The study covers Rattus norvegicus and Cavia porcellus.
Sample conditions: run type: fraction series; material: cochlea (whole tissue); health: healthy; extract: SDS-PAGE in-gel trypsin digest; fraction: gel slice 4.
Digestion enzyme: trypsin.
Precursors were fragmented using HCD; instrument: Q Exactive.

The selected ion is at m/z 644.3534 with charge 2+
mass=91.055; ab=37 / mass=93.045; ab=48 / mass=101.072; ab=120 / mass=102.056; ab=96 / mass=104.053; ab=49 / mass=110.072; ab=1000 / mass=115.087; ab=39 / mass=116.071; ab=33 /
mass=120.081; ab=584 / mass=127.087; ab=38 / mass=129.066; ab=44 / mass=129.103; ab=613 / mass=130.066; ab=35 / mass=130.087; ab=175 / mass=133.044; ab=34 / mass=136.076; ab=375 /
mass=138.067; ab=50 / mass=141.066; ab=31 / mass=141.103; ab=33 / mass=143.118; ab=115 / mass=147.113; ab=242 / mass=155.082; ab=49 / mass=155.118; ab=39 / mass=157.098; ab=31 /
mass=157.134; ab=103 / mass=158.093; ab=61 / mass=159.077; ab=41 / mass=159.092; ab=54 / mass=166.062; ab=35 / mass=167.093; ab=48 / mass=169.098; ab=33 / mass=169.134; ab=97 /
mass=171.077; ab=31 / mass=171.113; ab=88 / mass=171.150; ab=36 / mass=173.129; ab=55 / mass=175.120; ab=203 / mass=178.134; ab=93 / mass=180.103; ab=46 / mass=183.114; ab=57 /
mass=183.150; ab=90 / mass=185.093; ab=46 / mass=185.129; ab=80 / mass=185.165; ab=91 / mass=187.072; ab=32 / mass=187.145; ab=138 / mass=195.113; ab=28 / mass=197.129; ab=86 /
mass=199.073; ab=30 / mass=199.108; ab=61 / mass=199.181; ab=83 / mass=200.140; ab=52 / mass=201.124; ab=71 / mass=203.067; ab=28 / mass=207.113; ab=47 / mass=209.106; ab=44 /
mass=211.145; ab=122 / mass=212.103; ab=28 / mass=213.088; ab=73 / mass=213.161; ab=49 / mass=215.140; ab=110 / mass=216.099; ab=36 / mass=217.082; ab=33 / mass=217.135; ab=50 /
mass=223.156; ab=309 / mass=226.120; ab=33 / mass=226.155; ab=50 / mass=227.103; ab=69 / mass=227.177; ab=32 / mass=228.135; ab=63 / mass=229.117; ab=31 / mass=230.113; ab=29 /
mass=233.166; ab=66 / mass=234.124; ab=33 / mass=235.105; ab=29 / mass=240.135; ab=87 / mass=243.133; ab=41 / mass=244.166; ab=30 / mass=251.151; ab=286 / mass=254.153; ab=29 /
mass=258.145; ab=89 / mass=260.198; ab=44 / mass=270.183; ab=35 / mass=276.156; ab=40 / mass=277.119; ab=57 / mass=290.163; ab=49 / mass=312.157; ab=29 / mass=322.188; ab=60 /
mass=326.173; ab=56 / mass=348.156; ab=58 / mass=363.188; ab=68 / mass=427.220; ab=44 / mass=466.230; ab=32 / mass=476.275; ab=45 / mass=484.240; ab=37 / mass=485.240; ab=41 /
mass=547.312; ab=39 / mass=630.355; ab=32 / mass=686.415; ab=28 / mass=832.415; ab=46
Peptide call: HLTIFEALSEK, probability 99%
Mods: none
Formula: C59H94N14O18
Calculated mass: 1286.6871 Da
Precursor mass error: +4.0 ppm
Explained intensity: 42%
Cleavages seen: 6 of 10
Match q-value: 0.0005
Taxon: Cavia porcellus
Neutral mass: 1286.692 Da
Order taken from the database: H1-L2, T3-E6
Fragment matches:
147.11 y1+
276.16 y2+
363.19 y3+
476.28 y4+
547.31 y5+
251.15 b2+
129.10 y1-H2O+
130.09 y1-NH3+
258.15 y2-H2O+
223.16 a2+
348.16 internal-FEA
102.06 E immonium
110.07 H immonium
120.08 F immonium